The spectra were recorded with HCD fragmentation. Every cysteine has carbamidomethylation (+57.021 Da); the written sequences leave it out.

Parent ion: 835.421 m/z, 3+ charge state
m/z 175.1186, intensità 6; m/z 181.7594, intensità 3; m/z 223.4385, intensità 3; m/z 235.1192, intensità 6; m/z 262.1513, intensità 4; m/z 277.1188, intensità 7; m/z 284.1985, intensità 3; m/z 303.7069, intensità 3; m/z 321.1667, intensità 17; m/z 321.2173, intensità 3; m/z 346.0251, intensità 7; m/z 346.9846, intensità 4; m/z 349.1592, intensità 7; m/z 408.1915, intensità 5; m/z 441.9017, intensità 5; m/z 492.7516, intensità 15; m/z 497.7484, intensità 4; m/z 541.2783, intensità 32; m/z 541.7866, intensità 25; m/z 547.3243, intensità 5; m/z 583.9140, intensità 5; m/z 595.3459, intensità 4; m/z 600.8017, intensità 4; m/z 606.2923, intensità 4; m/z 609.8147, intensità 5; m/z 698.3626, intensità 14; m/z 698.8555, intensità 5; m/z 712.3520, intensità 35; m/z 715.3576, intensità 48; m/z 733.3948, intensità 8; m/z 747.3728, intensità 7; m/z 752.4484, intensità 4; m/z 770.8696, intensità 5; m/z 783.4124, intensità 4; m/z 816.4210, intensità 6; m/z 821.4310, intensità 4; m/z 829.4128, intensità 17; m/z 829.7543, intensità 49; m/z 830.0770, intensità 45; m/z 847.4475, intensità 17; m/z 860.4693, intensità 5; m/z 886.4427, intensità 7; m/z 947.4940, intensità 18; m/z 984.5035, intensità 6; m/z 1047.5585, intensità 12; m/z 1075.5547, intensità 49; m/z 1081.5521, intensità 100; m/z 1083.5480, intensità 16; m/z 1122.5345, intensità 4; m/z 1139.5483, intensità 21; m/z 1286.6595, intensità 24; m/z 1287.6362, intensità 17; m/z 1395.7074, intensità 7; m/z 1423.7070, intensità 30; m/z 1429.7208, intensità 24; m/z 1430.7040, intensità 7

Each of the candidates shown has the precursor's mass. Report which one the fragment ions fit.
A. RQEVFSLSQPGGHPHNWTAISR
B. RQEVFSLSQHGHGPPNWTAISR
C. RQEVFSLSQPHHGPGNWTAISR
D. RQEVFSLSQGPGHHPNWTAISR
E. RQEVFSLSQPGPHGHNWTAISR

A.

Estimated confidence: 99%
Fragment assignments: y9 at 1081.55, prec-NH3^3+ at 829.75, b9 at 1075.55, y13^2+ at 715.36, b13^2+ at 712.35, y9^2+ at 541.28, b13 at 1423.71, b12 at 1286.66, y13 at 1429.72, b8 at 947.49, b15^2+ at 829.41, y7 at 847.45, y8^2+ at 492.75, a9 at 1047.56, y6 at 733.39, b16^2+ at 886.44, internal-PHN at 349.16, b6 at 747.37, a13 at 1395.71, y8 at 984.50, internal-HP at 235.12, y1 at 175.12, y10^2+ at 609.81, b7 at 860.47, y5 at 547.32, y14-NH3^2+ at 770.87, y10-H2O^2+ at 600.80, y2 at 262.15